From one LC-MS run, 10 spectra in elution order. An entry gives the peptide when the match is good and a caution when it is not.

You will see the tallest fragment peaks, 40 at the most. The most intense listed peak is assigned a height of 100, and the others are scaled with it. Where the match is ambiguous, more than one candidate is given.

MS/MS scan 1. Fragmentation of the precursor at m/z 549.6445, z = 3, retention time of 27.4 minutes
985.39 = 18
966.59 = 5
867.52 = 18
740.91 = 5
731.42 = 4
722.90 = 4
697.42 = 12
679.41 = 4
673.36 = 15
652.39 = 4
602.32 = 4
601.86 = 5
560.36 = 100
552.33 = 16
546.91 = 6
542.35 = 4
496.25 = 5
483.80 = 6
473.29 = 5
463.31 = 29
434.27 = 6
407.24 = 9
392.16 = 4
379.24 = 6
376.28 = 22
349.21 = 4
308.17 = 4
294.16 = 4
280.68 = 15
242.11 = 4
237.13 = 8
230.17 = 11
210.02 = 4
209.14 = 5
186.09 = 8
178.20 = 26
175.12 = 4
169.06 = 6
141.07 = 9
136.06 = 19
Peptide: ANGTTVHVGIHPSK(tmt) (secure, 99%)
Modifications: a TMT 6/10/11-plex tag on K14
Peak identities: {"169.06": "b(2)-NH3", "186.09": "b(2)", "209.14": "int. VH-CO", "230.17": "tag ion", "237.13": "int. VH", "280.68": "y(3) 2+", "294.16": "int. HVG", "308.17": "int. GIH", "349.21": "y(4) 2+", "376.28": "y(1)", "407.24": "int. HVGI", "434.27": "y(6) 2+", "463.31": "y(2)", "483.80": "y(7) 2+", "542.35": "y(3)-H2O", "552.33": "y(8) 2+", "560.36": "y(3)", "601.86": "y(9) 2+", "652.39": "y(10) 2+", "679.41": "y(4)-H2O", "697.42": "y(4)", "731.42": "y(12) 2+", "867.52": "y(6)", "966.59": "y(7)"}

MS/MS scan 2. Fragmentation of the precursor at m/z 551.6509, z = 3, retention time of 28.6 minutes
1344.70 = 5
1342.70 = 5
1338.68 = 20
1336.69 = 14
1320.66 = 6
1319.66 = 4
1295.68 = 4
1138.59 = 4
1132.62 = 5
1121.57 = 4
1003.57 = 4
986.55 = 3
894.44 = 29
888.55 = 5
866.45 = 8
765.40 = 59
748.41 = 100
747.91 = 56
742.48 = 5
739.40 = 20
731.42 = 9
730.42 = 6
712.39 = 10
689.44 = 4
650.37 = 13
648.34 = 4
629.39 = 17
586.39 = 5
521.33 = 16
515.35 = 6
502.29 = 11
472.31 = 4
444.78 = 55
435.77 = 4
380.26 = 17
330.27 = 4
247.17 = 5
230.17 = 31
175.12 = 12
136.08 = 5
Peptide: K(tmt)YEDEINK(tmt)R (favoured, 70%); alternatively (tmt)-KYEDEINK(tmt)R (outside chance, 25%)
Positional isomers that this scan does not fully resolve.
Peak identities for the leading candidate: {"136.08": "Y immonium", "175.12": "y(1)", "230.17": "tag ion", "330.27": "a(1)", "380.26": "y(4) 2+", "435.77": "y(5)-H2O 2+", "444.78": "y(5) 2+", "472.31": "int. NK(tmt)", "502.29": "y(6) 2+", "515.35": "y(2)-NH3", "521.33": "b(2)", "629.39": "y(3)-NH3", "648.34": "y(8) 2+", "650.37": "b(3)", "742.48": "y(4)-NH3", "765.40": "b(4)", "866.45": "a(5)", "888.55": "y(5)", "894.44": "b(5)", "986.55": "y(6)-NH3", "1003.57": "y(6)", "1121.57": "b(7)", "1132.62": "y(7)", "1295.68": "y(8)"}

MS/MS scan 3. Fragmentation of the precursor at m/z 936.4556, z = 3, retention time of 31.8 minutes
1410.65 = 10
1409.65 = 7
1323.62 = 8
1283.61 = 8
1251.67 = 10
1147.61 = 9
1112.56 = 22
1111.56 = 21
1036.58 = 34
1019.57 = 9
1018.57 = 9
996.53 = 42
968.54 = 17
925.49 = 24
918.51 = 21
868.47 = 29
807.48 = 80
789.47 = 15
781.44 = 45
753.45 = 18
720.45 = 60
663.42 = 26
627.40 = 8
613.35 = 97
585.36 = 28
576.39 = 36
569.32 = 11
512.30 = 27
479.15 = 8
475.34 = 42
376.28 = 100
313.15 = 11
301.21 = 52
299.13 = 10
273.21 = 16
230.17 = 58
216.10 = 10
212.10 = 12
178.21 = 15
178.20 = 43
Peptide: unknown

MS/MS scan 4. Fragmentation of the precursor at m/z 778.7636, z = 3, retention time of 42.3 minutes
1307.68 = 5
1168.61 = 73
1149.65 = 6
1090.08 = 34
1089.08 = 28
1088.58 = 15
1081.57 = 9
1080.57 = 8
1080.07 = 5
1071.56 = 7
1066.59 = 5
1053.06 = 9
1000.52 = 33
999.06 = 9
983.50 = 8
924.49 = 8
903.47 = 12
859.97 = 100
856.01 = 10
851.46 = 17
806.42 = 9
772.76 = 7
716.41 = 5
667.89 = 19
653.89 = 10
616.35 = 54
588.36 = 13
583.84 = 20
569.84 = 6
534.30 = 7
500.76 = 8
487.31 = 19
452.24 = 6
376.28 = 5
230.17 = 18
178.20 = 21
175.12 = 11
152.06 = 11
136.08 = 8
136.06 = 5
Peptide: K(tmt)EEPPSLRPAPPPISGGGYR (uncertain, 55%); alternatively (tmt)-KEEPPSLRPAPPPISGGGYR (outside chance, 30%)
Positional isomers that this scan does not fully resolve.
Protein's organism: Mus musculus
Peak identities for the leading candidate: {"136.08": "Y immonium", "175.12": "y(1)", "230.17": "tag ion", "452.24": "y(9) 2+", "487.31": "b(2)", "500.76": "y(10) 2+", "583.84": "b(8) 2+", "588.36": "a(3)", "616.35": "b(3)", "667.89": "b(10) 2+", "716.41": "b(11) 2+", "772.76": "precursor-H2O 3+", "806.42": "y(8)", "851.46": "y(17)-NH3 2+", "859.97": "y(17) 2+", "903.47": "y(9)", "924.49": "y(18) 2+", "983.50": "y(10)-NH3", "999.06": "b(18) 2+", "1000.52": "y(10)", "1071.56": "y(11)", "1149.65": "b(8)-NH3", "1168.61": "y(12)", "1307.68": "y(13)-NH3"}

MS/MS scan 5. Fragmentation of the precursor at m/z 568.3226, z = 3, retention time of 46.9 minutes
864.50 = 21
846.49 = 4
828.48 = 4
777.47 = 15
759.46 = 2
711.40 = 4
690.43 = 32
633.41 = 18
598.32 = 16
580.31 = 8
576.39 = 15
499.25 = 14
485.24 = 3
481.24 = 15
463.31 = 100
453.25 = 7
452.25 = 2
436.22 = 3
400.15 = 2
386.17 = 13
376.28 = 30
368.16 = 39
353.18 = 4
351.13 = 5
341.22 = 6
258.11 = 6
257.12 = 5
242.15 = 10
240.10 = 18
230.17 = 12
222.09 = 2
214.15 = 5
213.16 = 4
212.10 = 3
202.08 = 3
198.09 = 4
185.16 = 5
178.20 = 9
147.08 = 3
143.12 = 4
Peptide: EQQIVIQSSGGLSK(tmt) (secure, 99%)
Modifications: a TMT 6/10/11-plex tag on K14 | Protein's organism: Mus musculus
Peak identities: {"185.16": "int. IV-CO", "202.08": "int. SGG", "213.16": "int. IV", "214.15": "int. QI-CO", "230.17": "tag ion", "240.10": "b(2)-H2O", "242.15": "int. QI", "257.12": "int. QQ", "258.11": "b(2)", "341.22": "int. QIV", "368.16": "b(3)-H2O", "376.28": "y(1)", "386.17": "b(3)", "463.31": "y(2)", "481.24": "b(4)-H2O", "499.25": "b(4)", "576.39": "y(3)", "580.31": "b(5)-H2O", "598.32": "b(5)", "633.41": "y(4)", "690.43": "y(5)", "711.40": "b(6)", "759.46": "y(6)-H2O", "777.47": "y(6)", "846.49": "y(7)-H2O", "864.50": "y(7)"}

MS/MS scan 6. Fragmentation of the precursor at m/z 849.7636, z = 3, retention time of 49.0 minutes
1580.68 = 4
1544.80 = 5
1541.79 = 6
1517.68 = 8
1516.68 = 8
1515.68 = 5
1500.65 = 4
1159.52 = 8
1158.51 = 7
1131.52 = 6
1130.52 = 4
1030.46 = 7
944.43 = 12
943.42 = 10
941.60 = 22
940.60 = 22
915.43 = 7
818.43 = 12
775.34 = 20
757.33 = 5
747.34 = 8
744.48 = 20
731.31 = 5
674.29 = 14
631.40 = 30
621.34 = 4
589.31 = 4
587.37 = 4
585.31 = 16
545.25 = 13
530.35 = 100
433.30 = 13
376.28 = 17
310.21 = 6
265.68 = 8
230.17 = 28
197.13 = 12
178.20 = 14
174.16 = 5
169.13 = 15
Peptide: SRWDETPASQM(ox)GGSTPVLTPGK(tmt) (secure, 99%)
Modifications: oxidation on M11 and a TMT 6/10/11-plex tag on K22 | Protein's organism: Mus musculus
Peak identities: {"169.13": "int. PV-CO", "197.13": "int. PV", "230.17": "tag ion", "265.68": "y(3) 2+", "310.21": "int. PVL", "376.28": "y(1)", "433.30": "y(2)", "530.35": "y(3)", "545.25": "b(4)", "631.40": "y(4)", "674.29": "b(5)", "744.48": "y(5)", "747.34": "a(6)", "757.33": "b(6)-H2O", "775.34": "b(6)", "915.43": "a(8)", "940.60": "y(7)", "941.60": "y(7) M+1", "943.42": "b(8)", "1030.46": "b(9)", "1130.52": "a(10)", "1158.51": "b(10)", "1159.52": "b(10) M+1"}

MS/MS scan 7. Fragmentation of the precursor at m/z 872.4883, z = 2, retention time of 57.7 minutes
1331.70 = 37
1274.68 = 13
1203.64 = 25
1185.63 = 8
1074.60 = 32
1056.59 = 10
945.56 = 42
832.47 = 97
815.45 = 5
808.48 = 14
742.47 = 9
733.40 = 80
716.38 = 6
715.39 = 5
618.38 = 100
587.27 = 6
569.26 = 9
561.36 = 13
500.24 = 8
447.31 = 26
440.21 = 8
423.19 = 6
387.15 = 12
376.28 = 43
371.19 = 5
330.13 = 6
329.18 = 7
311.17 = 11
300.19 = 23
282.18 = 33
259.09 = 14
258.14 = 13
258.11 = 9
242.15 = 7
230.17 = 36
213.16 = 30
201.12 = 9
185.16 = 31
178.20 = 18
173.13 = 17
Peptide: LVSIGAEEIVDGNAK(tmt) (secure, 99%)
Modifications: a TMT 6/10/11-plex tag on K15 | Protein's organism: Mus musculus
Peak identities: {"173.13": "int. SI-CO", "185.16": "a(2)", "201.12": "int. SI", "213.16": "b(2)", "230.17": "tag ion", "242.15": "int. IGA", "258.11": "int. GAE", "258.14": "int. SIG", "259.09": "int. EE", "282.18": "b(3)-H2O", "300.19": "b(3)", "329.18": "int. SIGA", "330.13": "int. AEE", "371.19": "int. IGAE", "376.28": "y(1)", "387.15": "int. GAEE", "447.31": "y(2)", "561.36": "y(3)", "618.38": "y(4)", "715.39": "y(5)-H2O", "716.38": "y(5)-NH3", "733.40": "y(5)", "815.45": "y(6)-NH3", "832.47": "y(6)", "945.56": "y(7)", "1056.59": "y(8)-H2O", "1074.60": "y(8)", "1185.63": "y(9)-H2O", "1203.64": "y(9)", "1274.68": "y(10)", "1331.70": "y(11)"}

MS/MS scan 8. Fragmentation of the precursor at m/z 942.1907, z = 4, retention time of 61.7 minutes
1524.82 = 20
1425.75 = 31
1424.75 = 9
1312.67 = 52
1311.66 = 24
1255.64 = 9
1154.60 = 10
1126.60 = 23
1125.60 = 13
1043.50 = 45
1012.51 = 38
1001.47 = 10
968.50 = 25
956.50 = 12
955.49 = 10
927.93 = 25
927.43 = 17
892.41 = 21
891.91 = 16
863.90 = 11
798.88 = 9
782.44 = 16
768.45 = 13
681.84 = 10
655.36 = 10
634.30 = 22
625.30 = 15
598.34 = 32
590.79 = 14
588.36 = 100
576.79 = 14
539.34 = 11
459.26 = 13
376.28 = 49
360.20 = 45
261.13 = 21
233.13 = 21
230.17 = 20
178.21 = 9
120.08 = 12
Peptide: (tmt)-GPVDGLC(cam)DHSLSEEGAFM(ox)FTSESVGEGHPDK(tmt) (probable, 90%)
Modifications: a TMT 6/10/11-plex tag on the N-terminus, carbamidomethylation on C7, oxidation on M18 and a TMT 6/10/11-plex tag on K31 | Protein's organism: Mus musculus
Peak identities: {"120.08": "F immonium", "230.17": "tag ion", "376.28": "y(1)", "588.36": "y(3)", "590.79": "b(9) 2+", "598.34": "b(4)", "625.30": "b(10)-H2O 2+", "634.30": "b(10) 2+", "655.36": "b(5)", "681.84": "b(11)-H2O 2+", "768.45": "b(6)", "782.44": "y(5)", "798.88": "b(13) 2+", "891.91": "b(15) 2+", "892.41": "b(15) 2+ M+1", "927.43": "b(16) 2+", "927.93": "b(16) 2+ M+1", "968.50": "y(7)", "1043.50": "b(8)", "1154.60": "y(9)"}

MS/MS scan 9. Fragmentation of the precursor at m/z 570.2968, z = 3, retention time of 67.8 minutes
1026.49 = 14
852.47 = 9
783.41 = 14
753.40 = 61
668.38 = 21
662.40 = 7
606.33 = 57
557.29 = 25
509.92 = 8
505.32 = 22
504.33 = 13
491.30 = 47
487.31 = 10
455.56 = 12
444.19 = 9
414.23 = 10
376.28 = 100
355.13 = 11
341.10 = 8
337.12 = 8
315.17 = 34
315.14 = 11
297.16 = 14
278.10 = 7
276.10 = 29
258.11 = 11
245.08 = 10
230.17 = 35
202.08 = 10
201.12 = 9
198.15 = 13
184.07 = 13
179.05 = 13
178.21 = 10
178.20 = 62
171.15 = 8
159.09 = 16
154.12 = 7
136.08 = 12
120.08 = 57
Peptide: NSIVWQEVFDDK(tmt) (secure, 99%)
Modifications: a TMT 6/10/11-plex tag on K12 | Protein's organism: Mus musculus
Peak identities: {"120.08": "F immonium", "159.09": "W immonium", "184.07": "b(2)-H2O", "201.12": "int. SI", "202.08": "b(2)", "230.17": "tag ion", "258.11": "int. QE", "297.16": "b(3)-H2O", "315.14": "int. WQ", "315.17": "b(3)", "376.28": "y(1)", "414.23": "b(4)", "444.19": "int. WQE", "491.30": "y(2)", "606.33": "y(3)", "753.40": "y(4)", "852.47": "y(5)"}

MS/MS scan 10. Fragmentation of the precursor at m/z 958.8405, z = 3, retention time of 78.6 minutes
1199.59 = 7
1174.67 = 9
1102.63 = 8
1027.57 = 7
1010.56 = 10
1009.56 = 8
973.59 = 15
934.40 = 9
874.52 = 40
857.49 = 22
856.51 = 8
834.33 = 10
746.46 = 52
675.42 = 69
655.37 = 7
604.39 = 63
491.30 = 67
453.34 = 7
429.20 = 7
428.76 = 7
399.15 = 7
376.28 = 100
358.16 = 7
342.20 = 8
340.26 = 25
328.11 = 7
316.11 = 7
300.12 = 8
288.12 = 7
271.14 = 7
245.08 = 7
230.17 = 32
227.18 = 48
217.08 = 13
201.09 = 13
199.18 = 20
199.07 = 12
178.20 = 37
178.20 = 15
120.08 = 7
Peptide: ILLLDEATSALDTESEAEVQAALDK(tmt) (secure, 99%)
Modifications: a TMT 6/10/11-plex tag on K25 | Protein's organism: Mus musculus
Peak identities: {"199.07": "int. DT-H2O", "199.18": "a(2)", "201.09": "int. EA", "217.08": "int. DT", "227.18": "b(2)", "230.17": "tag ion", "245.08": "int. DE", "271.14": "int. QAA", "288.12": "int. SEA", "316.11": "int. DEA", "340.26": "b(3)", "342.20": "int. LLD", "358.16": "int. LDE", "376.28": "y(1)", "428.76": "y(6)-H2O 2+", "429.20": "int. LDEA", "453.34": "b(4)", "491.30": "y(2)", "604.39": "y(3)", "675.42": "y(4)", "746.46": "y(5)", "856.51": "y(6)-H2O", "857.49": "y(6)-NH3", "874.52": "y(6)", "973.59": "y(7)", "1009.56": "b(10)-H2O", "1027.57": "b(10)", "1102.63": "y(8)"}

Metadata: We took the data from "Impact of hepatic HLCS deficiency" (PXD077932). This one is from Mus musculus. Sample conditions: run type: fraction series; material: liver; genotype: Hlcs floxed; time: 24 h fasted; tmt mix: eGFP-injected control and iCre-injected Hlcs liver knockout; fraction: 18. The peptides come from proteins digested with trypsin. Fragment spectra were generated by HCD and measured on Orbitrap Fusion Lumos.